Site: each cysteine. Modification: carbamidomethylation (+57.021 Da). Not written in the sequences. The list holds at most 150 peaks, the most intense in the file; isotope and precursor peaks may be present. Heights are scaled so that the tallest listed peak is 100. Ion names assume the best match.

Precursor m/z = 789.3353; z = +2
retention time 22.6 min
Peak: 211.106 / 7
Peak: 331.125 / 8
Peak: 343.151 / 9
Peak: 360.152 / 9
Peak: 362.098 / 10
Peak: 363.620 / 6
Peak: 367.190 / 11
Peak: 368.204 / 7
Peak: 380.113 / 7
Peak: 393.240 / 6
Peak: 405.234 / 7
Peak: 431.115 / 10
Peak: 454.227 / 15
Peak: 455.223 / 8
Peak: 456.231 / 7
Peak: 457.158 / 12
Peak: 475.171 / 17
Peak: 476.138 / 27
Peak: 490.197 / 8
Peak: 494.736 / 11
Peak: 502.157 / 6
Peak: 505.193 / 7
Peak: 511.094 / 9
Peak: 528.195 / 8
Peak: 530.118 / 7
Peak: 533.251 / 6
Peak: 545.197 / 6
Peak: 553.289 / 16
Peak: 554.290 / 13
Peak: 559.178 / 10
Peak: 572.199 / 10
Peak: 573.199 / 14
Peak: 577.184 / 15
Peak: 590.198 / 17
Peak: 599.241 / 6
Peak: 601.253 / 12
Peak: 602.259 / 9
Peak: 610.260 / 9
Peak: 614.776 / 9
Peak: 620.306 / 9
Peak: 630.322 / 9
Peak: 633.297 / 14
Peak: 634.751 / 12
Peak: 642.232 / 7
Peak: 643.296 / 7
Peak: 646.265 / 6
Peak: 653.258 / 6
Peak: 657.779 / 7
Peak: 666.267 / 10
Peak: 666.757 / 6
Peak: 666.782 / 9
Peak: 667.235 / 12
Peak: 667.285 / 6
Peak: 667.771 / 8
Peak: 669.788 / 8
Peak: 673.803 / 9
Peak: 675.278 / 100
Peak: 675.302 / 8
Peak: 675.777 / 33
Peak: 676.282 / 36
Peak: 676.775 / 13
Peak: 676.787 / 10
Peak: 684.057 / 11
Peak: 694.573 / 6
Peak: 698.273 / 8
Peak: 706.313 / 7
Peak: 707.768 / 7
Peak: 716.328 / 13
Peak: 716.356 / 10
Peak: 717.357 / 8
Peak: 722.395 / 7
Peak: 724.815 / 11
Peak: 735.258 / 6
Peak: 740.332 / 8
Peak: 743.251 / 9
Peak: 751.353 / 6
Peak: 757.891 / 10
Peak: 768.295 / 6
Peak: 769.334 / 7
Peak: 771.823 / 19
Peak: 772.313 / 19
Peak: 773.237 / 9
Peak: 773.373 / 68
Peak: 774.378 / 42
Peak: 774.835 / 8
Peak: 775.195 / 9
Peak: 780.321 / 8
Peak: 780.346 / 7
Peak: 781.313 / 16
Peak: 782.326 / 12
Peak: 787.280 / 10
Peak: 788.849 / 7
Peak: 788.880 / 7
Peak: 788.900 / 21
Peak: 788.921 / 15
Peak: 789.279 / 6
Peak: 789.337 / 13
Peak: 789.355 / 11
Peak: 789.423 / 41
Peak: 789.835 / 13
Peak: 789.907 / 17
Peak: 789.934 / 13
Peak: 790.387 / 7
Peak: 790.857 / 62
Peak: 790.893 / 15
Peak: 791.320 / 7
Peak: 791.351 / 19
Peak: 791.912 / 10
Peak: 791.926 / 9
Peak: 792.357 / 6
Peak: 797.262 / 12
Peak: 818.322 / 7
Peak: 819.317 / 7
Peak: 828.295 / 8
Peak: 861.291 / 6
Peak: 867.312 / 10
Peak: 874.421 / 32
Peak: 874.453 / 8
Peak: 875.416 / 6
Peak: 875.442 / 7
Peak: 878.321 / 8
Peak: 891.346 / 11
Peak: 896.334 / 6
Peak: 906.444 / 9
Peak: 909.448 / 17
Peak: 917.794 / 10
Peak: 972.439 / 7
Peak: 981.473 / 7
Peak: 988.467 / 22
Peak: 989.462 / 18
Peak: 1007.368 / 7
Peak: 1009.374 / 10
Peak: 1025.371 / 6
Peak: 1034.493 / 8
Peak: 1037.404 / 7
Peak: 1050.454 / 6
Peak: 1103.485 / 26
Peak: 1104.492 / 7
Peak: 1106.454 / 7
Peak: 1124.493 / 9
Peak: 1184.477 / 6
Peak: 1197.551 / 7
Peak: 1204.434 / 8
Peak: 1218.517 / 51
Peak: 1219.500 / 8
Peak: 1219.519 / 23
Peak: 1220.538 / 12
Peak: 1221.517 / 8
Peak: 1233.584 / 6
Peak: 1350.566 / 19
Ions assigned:
367.190  y(3) +GYK
454.227  y(4) +S
553.289  y(5) +V
716.356  y(6) +Y
773.373  y(7) +G
874.421  y(8) +T
988.467  y(9) +N
494.736  y(9)++
1103.485  y(10) +D
1218.517  y(11) +N(deam)
675.278  y(12)++ +M
724.815  y(13)++ +V
360.152  b(3) +EVM
590.198  b(5) +N(deam)D
1025.371  b(9)
601.253  y(11)-NH3++
666.267  y(12)-H2O++
666.757  y(12)-NH3++
211.106  b(2)-H2O
572.199  b(5)-H2O
787.280  b(7)-H2O
1007.368  b(9)-H2O
1106.454  b(10)-H2O
780.321  parent-H2O++
789.337  parent++
362.098  MN(deam)D internal
476.138  MN(deam)DN internal
675.777  y(12)++ M+1
676.282  y(12)++ M+2
676.787  y(12)++ M+3
717.357  y(6) M+1
774.378  y(7) M+1
789.835  parent++ M+1
989.462  y(9) M+1
1104.492  y(10) M+1
1219.519  y(11) M+1
Proposed sequence: EVMN(deam)DNTGYVSGYK
Confidence: 99%
Modifications: deamidation on N4
Precursor mass error: -9.8 ppm
Bonds covered: 11 of 13
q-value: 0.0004
Stretches of unproven order: G12-K14

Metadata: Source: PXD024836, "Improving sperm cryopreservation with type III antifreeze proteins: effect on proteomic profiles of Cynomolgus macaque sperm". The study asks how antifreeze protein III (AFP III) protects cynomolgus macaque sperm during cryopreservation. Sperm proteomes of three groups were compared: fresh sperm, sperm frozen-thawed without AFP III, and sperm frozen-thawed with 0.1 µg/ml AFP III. The sample: organism: Macaca fascicularis; material: sperm. The protease here was trypsin. Recorded on timsTOF Pro.